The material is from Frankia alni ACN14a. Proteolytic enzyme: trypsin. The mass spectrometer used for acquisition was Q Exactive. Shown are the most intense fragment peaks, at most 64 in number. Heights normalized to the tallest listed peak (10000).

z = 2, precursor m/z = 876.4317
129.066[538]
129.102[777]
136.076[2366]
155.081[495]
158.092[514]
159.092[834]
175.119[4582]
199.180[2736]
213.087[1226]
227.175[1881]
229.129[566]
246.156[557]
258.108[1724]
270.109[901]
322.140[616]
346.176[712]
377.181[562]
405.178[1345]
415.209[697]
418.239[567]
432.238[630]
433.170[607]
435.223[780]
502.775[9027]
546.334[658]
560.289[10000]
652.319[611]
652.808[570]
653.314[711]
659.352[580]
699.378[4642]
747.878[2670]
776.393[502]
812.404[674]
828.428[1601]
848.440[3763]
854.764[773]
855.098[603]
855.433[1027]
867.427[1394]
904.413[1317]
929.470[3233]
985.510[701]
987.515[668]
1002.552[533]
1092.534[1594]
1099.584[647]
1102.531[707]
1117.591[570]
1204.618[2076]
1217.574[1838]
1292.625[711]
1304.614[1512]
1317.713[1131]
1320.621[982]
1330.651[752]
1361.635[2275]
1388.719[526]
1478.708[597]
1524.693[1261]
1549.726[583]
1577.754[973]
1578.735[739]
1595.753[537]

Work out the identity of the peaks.
175.119 → y1 +R
246.156 → y2 +A
432.238 → y3 +W
652.319 → y5 +GY
848.440 → y7 +PV
502.775 → y8²⁺ +R
560.289 → y9²⁺ +D
747.878 → y12²⁺ +FID
812.404 → y13²⁺ +E
129.066 → b2 +AG
258.108 → b3 +E
405.178 → b4 +F
904.413 → b8
1320.621 → b12
1577.754 → b14 +WA
158.092 → y1-NH3
229.129 → y2-NH3
415.209 → y3-NH3
987.515 → y8-NH3
1102.531 → y9-NH3
1217.574 → y10-NH3
1330.651 → y11-NH3
377.181 → a4
1292.625 → a12
867.427 → precursor-H2O²⁺
136.076 → Y immonium
159.092 → W immonium

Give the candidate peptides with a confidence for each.
AGEFIDDRPVGYWAR
Assignment confidence: secure
Alternatives: none in contention
Probably co-isolated: IIYGPDYTEPANLER (2+, m/z 875.94): b2 227.175, y6 699.378, y8 929.470, y9 1092.534, y11 1304.614, y12 1361.635, y13 1524.693